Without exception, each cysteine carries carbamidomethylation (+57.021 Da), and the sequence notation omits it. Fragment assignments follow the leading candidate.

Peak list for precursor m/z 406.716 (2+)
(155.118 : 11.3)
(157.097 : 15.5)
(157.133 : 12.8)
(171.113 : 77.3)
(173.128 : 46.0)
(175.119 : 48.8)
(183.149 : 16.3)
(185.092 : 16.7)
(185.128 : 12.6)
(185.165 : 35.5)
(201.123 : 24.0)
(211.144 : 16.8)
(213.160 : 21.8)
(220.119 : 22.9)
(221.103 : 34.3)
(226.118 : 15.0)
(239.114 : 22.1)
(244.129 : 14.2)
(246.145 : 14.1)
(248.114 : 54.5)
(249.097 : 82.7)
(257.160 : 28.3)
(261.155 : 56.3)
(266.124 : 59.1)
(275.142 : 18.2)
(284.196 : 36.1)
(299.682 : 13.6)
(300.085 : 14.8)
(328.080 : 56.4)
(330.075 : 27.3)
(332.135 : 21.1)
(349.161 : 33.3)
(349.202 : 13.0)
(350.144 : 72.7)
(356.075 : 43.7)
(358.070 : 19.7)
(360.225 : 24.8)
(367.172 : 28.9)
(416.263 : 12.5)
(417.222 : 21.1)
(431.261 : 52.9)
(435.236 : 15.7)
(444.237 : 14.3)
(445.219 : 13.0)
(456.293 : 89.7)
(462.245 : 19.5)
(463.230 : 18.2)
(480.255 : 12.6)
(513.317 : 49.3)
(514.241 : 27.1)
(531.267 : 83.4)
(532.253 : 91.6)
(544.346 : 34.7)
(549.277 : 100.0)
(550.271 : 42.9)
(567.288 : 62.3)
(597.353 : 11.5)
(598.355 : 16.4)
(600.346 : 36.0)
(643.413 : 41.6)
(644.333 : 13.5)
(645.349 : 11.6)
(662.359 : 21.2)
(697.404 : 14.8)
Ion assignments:
- 246.145: y3+ +LGG
- 266.124: b2+ +QH
- 367.172: b3+ +T
- 480.255: b4+ +L
- 567.288: b5+ +S
- 248.114: b2-H2O+
- 249.097: b2-NH3+
- 349.161: b3-H2O+
- 350.144: b3-NH3+
- 462.245: b4-H2O+
- 463.230: b4-NH3+
- 549.277: b5-H2O+
- 275.142: b5-H2O++
- 662.359: b6-H2O+
Shortlist:
* QHTLSLGG (confidence 95%)
PTMs: none
Calculated mass: 811.4188 Da
Share of listed intensity explained: 28%
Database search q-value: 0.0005
Protein: Phospholipid/glycerol acyltransferase domain-containing protein (SPO0716, Q5LVI5)
Residues: 288-295
Protein's organism: Ruegeria pomeroyi
Precursor neutral mass: 811.417 Da
Residues whose order the peaks leave open: Q1-H2, L6-G8

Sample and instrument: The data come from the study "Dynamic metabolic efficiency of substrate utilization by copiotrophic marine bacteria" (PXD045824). The study covers Alteromonas macleodii and Ruegeria pomeroyi DSS-3. Recorded for this sample: strain: DSS-3; material: cells; medium: acetate. Digestion of the proteins employed trypsin. The mass spectrometer used for acquisition was Orbitrap Fusion.